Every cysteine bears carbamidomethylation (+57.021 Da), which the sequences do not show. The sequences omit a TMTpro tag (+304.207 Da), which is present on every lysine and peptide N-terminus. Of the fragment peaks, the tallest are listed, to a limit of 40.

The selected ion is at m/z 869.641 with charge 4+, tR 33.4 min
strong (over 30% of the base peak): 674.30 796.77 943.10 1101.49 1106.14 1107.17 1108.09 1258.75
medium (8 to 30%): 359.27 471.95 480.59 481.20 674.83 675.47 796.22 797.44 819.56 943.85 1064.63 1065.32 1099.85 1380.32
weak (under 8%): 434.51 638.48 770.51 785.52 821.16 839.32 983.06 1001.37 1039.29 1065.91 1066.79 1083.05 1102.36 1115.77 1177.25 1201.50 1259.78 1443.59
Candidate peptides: {"EKEEEEEEEDEDASGGDQDQEERR": "90%"}
Mods: only the fixed ones | Theoretical neutral mass: 3474.5276 Da | Share of listed intensity explained: 39% | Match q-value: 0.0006 | From protein: Double-strand-break repair protein rad21 homolog (Rad21, Q61550) | Protein positions: 536-559 | Protein's organism: Mus musculus | Observed mass: 3474.535 Da | Residues whose order the peaks leave open: E1-E7, E9-D10, E11-D12, A13-G16, Q18-D19, Q20-R23
Matched peaks: 359.27 y5++; 480.59 y7++; 674.30 y12++; 796.77 y14++; 821.16 b8++; 943.10 b10++; 983.06 y17++; 1065.32 b12++; 1101.49 b23+++; 1201.50 b16++; 1258.75 b17++; 1380.32 b19++

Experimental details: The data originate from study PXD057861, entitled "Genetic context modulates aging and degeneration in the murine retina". Sample origin: Mus musculus. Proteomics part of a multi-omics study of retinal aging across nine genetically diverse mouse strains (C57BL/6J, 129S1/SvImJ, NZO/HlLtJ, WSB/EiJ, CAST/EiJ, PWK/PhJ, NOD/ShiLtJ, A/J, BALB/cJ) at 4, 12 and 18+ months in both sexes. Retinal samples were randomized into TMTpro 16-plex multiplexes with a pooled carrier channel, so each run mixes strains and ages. Sample conditions: material: retina; mixed conditions: nine mouse strains at 4, 12 and 18 months, both sexes, plus pooled carrier channel. For digestion, trypsin was used. Note that the data were acquired on Orbitrap Eclipse with CID fragmentation. Fragment masses are of low resolution, good to about 0.5 m/z.